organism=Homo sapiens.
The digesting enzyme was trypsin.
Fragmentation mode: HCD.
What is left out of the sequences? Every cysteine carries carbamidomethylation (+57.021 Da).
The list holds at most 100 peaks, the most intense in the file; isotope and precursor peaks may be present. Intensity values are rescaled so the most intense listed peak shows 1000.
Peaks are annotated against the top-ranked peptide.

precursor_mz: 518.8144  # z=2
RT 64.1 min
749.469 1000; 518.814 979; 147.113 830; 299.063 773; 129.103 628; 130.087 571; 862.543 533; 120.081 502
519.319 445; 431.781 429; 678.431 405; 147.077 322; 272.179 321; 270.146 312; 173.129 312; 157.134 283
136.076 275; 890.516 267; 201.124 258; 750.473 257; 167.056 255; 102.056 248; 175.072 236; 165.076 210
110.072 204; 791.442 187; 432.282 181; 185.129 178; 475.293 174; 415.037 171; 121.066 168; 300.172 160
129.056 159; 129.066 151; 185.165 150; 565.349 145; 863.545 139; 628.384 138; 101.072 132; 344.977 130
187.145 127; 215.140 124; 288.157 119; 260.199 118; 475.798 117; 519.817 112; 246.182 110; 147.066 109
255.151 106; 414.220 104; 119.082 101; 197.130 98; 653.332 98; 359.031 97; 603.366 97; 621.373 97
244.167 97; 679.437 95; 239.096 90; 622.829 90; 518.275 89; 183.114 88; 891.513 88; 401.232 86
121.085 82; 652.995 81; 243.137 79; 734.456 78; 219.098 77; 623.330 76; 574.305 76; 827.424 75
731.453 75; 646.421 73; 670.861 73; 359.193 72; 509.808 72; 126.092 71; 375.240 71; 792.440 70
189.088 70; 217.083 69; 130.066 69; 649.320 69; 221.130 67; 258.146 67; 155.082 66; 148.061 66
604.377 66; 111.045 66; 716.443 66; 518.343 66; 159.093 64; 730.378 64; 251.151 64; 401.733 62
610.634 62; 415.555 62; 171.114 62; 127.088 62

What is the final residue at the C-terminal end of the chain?
K = lysine.

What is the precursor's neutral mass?
1035.614 Da, the result of (m/z minus 1.00728) times 2.

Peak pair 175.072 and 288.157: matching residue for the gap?
The spacing comes out at 113.085. That corresponds to leucine or isoleucine (L/I), residue mass 113.084.

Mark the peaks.
129.103 y1-H2O; 130.087 y1-NH3; 136.076 Imm-Y; 147.077 a2; 147.113 y1; 175.072 b2; 246.182 y2; 270.146 b3-H2O; 288.157 b3; 359.193 b4; 375.240 y6²⁺; 431.781 y7²⁺; 432.282 y7²⁺ M+1; 475.293 y8²⁺; 475.798 y8²⁺ M+1; 509.808 parent-H2O²⁺; 518.814 parent²⁺; 519.319 parent²⁺ M+1; 519.817 parent²⁺ M+2; 565.349 y4; 628.384 b6; 678.431 y5; 679.437 y5 M+1; 749.469 y6; 750.473 y6 M+1; 791.442 b7; 792.440 b7 M+1; 862.543 y7; 863.545 y7 M+1; 890.516 b8; 891.513 b8 M+1

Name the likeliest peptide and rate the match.
SSLALRYVK (99%)

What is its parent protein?
Ras-related protein Rab-17 (RAB17, Q9H0T7), residues 33 to 41.

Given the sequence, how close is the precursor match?
m/z calculated: 518.8111. Resulting error: +6.3 ppm.

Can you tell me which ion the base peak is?
At m/z 749.469: y6, corresponding to the last 6 residues (ALRYVK), charge 1+.